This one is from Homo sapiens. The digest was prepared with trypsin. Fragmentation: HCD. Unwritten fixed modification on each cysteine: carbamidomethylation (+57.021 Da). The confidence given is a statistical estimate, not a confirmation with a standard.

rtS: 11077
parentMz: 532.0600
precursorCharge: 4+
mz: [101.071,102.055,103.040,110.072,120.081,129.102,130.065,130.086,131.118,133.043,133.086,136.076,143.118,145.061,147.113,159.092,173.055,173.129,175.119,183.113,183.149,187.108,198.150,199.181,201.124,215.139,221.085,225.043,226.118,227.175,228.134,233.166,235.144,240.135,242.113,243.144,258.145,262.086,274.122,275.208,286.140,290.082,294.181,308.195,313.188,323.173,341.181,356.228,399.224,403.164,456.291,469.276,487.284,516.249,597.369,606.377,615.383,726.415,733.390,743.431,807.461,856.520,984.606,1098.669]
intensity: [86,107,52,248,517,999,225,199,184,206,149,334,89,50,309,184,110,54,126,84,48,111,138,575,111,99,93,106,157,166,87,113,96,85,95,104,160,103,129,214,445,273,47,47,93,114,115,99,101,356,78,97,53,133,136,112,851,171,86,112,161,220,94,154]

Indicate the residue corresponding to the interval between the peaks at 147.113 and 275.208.
With a residue mass of 128.095, lysine (K) matches the gap of 128.095.

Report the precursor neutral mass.
The calculation (m/z − 1.00728) × 4 returns 2124.211 Da.

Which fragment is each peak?
101.071 is Q immonium | 102.055 is E immonium | 129.102 is y1-H2O | 130.086 is y1-NH3 | 133.043 is C(cam) immonium | 145.061 is a2 | 147.113 is y1 | 173.055 is b2 | 242.113 is int. PGS | 258.145 is a3 | 275.208 is y2 | 286.140 is b3 | 308.195 is y6 2+ | 341.181 is int. PGSV | 356.228 is int. INK | 399.224 is b4 | 403.164 is int. LCE | 469.276 is int. PGSVK | 516.249 is int. ILCE | 597.369 is y6-H2O | 606.377 is y11 2+ | 615.383 is y6 | 726.415 is y7-NH3 | 807.461 is y14 2+ | 856.520 is y8 | 1098.669 is y10

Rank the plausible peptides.
DGIILCELINKLQPGSVKK - probable, 90%